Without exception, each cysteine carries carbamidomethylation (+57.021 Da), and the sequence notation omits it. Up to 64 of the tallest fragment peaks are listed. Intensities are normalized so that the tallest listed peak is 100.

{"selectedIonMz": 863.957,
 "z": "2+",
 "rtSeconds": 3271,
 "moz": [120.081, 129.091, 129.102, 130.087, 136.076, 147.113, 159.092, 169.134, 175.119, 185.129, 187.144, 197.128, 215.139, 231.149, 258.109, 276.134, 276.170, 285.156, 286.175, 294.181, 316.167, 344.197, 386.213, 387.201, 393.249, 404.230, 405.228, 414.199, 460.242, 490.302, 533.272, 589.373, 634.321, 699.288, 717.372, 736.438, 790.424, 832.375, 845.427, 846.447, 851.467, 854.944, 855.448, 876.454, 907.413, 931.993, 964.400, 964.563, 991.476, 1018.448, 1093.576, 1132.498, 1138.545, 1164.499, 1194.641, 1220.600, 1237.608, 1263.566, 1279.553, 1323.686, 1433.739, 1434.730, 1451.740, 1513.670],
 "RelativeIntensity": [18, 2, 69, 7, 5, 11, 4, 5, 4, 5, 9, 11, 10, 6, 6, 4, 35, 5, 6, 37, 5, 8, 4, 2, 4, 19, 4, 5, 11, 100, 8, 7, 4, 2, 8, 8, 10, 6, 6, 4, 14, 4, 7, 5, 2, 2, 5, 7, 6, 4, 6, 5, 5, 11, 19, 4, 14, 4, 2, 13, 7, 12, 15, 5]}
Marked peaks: 490.302 y_4 | 129.102 y_1-H2O | 294.181 y_2 | 276.170 b_2 | 404.230 b_3 | 1194.641 y_10 | 120.081 Imm-F | 1451.740 y_12 | 851.467 y_7 | 1237.608 b_10 | 1323.686 y_11 | 1434.730 y_12-NH3 | 197.128 internal-VP | 147.113 y_1 | 790.424 y_13 2+ | 344.197 internal-FVP | 736.438 y_6 | 533.272 b_4 | 717.372 b_12 2+ | 130.087 y_1-NH3 | 855.448 prec-NH3 2+ | 589.373 y_5 | 1433.739 b_12 | 964.563 y_8 | 991.476 b_8 | 258.109 internal-QE | 169.134 internal-VP-CO | 1138.545 b_9 | 876.454 b_7 | 386.213 b_3-H2O | 854.944 prec-H2O 2+ | 634.321 b_5 | 1220.600 b_10-NH3 | 393.249 y_3 | 387.201 b_3-NH3
Possible identities: {"FKQETEIDFVPVFK": 0.99}
Modified residues: none; Formula: C83H123N17O23; Matched intensity: 77%; Cleavages seen: 13 of 13; Species: Psylliodes chrysocephalus; Order not fixed by the main ion series: none

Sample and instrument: The origin of the sample is Psylliodes chrysocephalus. The sample: material: whole body, adult females (pool of 4). The proteins underwent trypsin digestion. Acquisition details: instrument Q Exactive, fragmentation HCD.